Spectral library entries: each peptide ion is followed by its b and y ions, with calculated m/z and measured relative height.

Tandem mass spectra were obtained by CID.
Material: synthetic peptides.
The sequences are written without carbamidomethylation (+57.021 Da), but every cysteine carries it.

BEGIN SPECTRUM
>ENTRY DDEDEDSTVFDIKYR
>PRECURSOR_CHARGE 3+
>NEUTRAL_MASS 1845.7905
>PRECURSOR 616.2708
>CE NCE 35
             m/e    abundance [%]            label
         175.119                1             y(1)
         231.061               12             b(2)
         233.642                1          y(3) 2+
         290.184                1          y(4) 2+
         338.182                2             y(2)
         347.698                2          y(5) 2+
         360.104                8             b(3)
         421.232                7          y(6) 2+
         466.277                2             y(3)
         470.766                5          y(7) 2+
         475.131                5             b(4)
         521.290                8          y(8) 2+
         564.806               16          y(9) 2+
         579.361                3             y(4)
         604.173               19             b(5)
         622.320                7         y(10) 2+
         686.841               49         y(11) 2+
         694.388                2             y(5)
         719.200                1             b(6)
         744.354               95         y(12) 2+
         755.315                1         b(13) 2+
         806.232                1             b(7)
         808.876              100         y(13) 2+
         836.847                1         b(14) 2+
         841.457                4             y(6)
         866.389                1         y(14) 2+
         907.280                1             b(8)
         940.525                1             y(7)
        1006.348                1             b(9)
        1041.573                1             y(8)
        1128.605                1             y(9)
        1153.417                1            b(10)
        1243.632                1            y(10)
        1268.444                1            b(11)
        1381.528                1            b(12)
END SPECTRUM

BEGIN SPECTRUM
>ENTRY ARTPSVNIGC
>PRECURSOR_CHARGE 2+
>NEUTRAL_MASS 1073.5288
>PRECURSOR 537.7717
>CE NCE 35
             m/e    abundance [%]            label
         179.048               30             y(1)
         228.146                6             b(2)
         236.070               65             y(2)
         329.193               15             b(3)
         349.154               25             y(3)
         363.698                1          b(7) 2+
         420.240                8          b(8) 2+
         426.246                1             b(4)
         448.751               15          b(9) 2+
         463.197               38             y(4)
         502.253               10          y(9) 2+
         513.278                8             b(5)
         562.265                5             y(5)
         612.346               45             b(6)
         649.297                2             y(6)
         726.389               32             b(7)
         746.350               14             y(7)
         839.473              100             b(8)
         847.398                8             y(8)
         896.495               58             b(9)
END SPECTRUM

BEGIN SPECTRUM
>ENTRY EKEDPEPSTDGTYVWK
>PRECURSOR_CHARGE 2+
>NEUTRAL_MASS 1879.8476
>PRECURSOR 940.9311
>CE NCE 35
             m/e    abundance [%]            label
         333.192                8             y(2)
         387.187                3             b(3)
         432.261                3             y(3)
         485.237                4          y(8) 2+
         502.214               23             b(4)
         507.225                1          b(9) 2+
         577.280                2         y(10) 2+
         593.249                1         b(11) 2+
         595.324                4             y(4)
         599.267                1             b(5)
         641.801                1         y(11) 2+
         690.328                2         y(12) 2+
         696.372                1             y(5)
         725.304                1         b(13) 2+
         728.310               12             b(6)
         747.841                1         y(13) 2+
         753.393               34             y(6)
         774.839                2         b(14) 2+
         812.362                5         y(14) 2+
         825.362                1             b(7)
         867.878                3         b(15) 2+
         868.420                6             y(7)
         876.410               11         y(15) 2+
         912.395                4             b(8)
         969.468                3             y(8)
        1013.442                1             b(9)
        1056.500                3             y(9)
        1128.469               21            b(10)
        1153.552               56            y(10)
        1185.491                1            b(11)
        1282.595                3            y(11)
        1286.538                2            b(12)
        1379.648              100            y(12)
        1449.602                2            b(13)
        1494.675               10            y(13)
        1548.670               12            b(14)
        1623.717                5            y(14)
        1734.749                3            b(15)
        1751.812                1            y(15)
END SPECTRUM

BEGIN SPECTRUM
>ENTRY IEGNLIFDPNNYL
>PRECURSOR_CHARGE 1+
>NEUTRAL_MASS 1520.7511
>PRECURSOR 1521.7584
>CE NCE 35
             m/e    abundance [%]            label
         523.251                1             y(4)
         527.282                3             b(5)
         620.304               49             y(5)
         640.366                7             b(6)
         735.331               30             y(6)
         787.435                6             b(7)
         882.399               36             y(7)
         902.462               78             b(8)
         995.483               13             y(8)
         999.515                3             b(9)
        1108.567                9             y(9)
        1113.557               10            b(10)
        1222.610                3            y(10)
        1227.600               24            b(11)
        1279.632               23            y(11)
        1390.664              100            b(12)
        1408.674                2            y(12)
END SPECTRUM

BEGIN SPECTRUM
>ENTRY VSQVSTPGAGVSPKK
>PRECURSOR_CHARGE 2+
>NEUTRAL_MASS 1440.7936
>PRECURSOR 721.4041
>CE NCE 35
             m/e    abundance [%]            label
         275.208                1             y(2)
         315.166               11             b(3)
         372.224                6          y(8) 2+
         372.261                6             y(3)
         414.235               12             b(4)
         420.751                1          y(9) 2+
         459.293               14             y(4)
         471.274                1         y(10) 2+
         501.267                4             b(5)
         514.790                1         y(11) 2+
         558.361                3             y(5)
         564.325                5         y(12) 2+
         602.314                5             b(6)
         615.382                7             y(6)
         628.354               11         y(13) 2+
         648.351                1         b(14) 2+
         671.870               22         y(14) 2+
         686.420                3             y(7)
         699.367               10             b(7)
         743.441                4             y(8)
         756.389                1             b(8)
         827.426                1             b(9)
         840.494              100             y(9)
         884.447                1            b(10)
         941.541               27            y(10)
         983.516                5            b(11)
        1028.573               75            y(11)
        1070.548                3            b(12)
        1127.642               21            y(12)
        1167.600                1            b(13)
        1255.700                1            y(13)
        1295.695                2            b(14)
END SPECTRUM

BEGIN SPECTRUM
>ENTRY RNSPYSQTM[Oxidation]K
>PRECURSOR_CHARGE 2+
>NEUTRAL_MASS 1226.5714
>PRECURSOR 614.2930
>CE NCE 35
             m/e    abundance [%]            label
         271.151               13             b(2)
         294.148                8             y(2)
         309.653                2          b(5) 2+
         358.183               33             b(3)
         395.196               25             y(3)
         467.723               13          b(8) 2+
         523.254               31             y(4)
         536.242               22          y(9) 2+
         541.240                9          b(9) 2+
         618.299                8             b(5)
         705.331               36             b(6)
         833.390              100             b(7)
         870.403               13             y(7)
         934.438               52             b(8)
         957.435                8             y(8)
        1071.478                5             y(9)
        1081.473               74             b(9)
END SPECTRUM

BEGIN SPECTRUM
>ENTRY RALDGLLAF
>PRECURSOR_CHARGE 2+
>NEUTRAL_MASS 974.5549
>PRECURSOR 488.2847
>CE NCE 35
             m/e    abundance [%]            label
         166.086               29             y(1)
         228.146                1             b(2)
         237.123               35             y(2)
         313.685                1          b(6) 2+
         341.230                1             b(3)
         350.207                7             y(3)
         370.227               15          b(7) 2+
         405.745              100          b(8) 2+
         456.257                4             b(4)
         463.292                1             y(4)
         513.278                1             b(5)
         520.313                1             y(5)
         626.362               10             b(6)
         739.446               57             b(7)
         748.424                1             y(7)
         810.483               61             b(8)
END SPECTRUM

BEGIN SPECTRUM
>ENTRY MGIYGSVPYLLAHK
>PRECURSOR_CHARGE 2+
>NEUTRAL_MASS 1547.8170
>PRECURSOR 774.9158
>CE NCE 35
             m/e    abundance [%]            label
         284.172                1             y(2)
         302.153                7             b(3)
         355.209                4             y(3)
         421.250                1          y(7) 2+
         465.217                3             b(4)
         468.293                4             y(4)
         514.300                1          y(9) 2+
         522.238                2             b(5)
         542.811                1         y(10) 2+
         581.377                4             y(5)
         609.270                2             b(6)
         624.343               18         y(11) 2+
         680.885               10         y(12) 2+
         701.863                4         b(13) 2+
         708.339               11             b(7)
         709.396                8         y(13) 2+
         744.440                3             y(6)
         805.391                1             b(8)
         841.493              100             y(7)
         940.561               17             y(8)
         968.455                1             b(9)
        1027.594               16             y(9)
        1081.539                2            b(10)
        1084.615               38            y(10)
        1194.623                2            b(11)
        1247.678               17            y(11)
        1265.660                1            b(12)
        1360.762                1            y(12)
        1402.719                2            b(13)
        1417.784                1            y(13)
END SPECTRUM